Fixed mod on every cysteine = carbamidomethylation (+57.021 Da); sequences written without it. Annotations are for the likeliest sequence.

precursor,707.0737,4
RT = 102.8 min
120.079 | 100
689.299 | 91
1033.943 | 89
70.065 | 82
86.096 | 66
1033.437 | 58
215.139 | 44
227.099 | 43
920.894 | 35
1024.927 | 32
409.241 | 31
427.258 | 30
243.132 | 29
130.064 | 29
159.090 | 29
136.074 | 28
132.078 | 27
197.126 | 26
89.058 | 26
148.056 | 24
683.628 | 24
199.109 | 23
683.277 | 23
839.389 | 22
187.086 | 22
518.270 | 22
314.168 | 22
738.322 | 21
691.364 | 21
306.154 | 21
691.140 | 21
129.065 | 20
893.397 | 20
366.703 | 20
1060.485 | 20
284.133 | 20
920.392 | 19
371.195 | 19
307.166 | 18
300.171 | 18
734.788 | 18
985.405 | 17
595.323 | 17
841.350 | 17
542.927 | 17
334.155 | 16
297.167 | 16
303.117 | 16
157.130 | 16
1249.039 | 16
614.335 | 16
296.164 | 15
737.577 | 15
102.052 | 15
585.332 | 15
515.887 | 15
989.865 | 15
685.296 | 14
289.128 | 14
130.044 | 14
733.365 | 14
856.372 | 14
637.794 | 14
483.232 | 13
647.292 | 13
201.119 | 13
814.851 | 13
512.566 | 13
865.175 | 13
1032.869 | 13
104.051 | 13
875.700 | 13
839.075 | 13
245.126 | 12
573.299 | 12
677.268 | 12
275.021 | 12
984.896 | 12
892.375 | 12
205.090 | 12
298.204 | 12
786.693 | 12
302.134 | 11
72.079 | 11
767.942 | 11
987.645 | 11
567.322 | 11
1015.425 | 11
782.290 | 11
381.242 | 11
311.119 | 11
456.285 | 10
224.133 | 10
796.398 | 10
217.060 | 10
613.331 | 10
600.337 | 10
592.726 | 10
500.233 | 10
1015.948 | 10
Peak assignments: 734.788 y11++, 841.350 y13++ +VN, 920.392 y15++ +GT, 984.896 y16++ +E, 1033.437 y17++ +P, 243.132 b2 +EI, 314.168 b3 +A, 427.258 b4 +L, 613.331 b5 +W, 1024.927 y17-NH3++, 296.164 b3-H2O, 409.241 b4-H2O, 595.323 b5-H2O, 102.052 a1, 215.139 a2, 585.332 a5, 306.154 int(AHP), 518.270 int(ALWF), 70.065 immonium P, 72.079 immonium V, 86.096 immonium L/I, 120.079 immonium F, 136.074 immonium Y, 159.090 immonium W, 920.894 y15++ isotope, 985.405 y16++ isotope, 1033.943 y17++ isotope
Plausible peptides:
* EIALWFPEGTVNWQSNAHPWIYE with a calcium ion in place of two protons (+37.947 Da); the site is not settled (prob. 0.40)
Precursor neutral mass: 2824.266 Da

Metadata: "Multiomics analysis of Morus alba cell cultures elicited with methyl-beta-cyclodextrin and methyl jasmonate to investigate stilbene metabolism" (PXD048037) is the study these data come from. Sample: Morus alba. The sample: material: suspension culture cells; extract: total protein, phenol extraction, tryptic digest. Peptides were generated by digestion with trypsin. Acquisition: CID on 6550 iFunnel Q-TOF LC/MS.